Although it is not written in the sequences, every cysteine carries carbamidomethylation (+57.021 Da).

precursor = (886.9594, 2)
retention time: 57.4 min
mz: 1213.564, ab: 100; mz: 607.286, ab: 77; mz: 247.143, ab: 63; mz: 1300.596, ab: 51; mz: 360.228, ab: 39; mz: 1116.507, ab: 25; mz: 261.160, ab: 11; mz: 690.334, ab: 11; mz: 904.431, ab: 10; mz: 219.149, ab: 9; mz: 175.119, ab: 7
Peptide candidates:
1) VFLLSPPDVDVTAEDR: 0.99
Modifications: none
Chemical formula: C79H125N19O27
Theoretical neutral mass: 1771.8992 Da
Error: +2.8 ppm
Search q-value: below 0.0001
From protein: Cell division protein SepF (sepF, A0A9R0NVQ4)
Matched peaks:
175.119	y1
219.149	a2
247.143	b2
261.160	int(FL)
360.228	b3
607.286	y11++
690.334	y6
904.431	y8
1116.507	y10
1213.564	y11
1300.596	y12

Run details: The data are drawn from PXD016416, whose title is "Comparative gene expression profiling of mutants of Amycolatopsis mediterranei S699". The sample was sourced from Amycolatopsis mediterranei S699. Experimental condition: material: cells. Protease used: trypsin. Spectra from Q Exactive.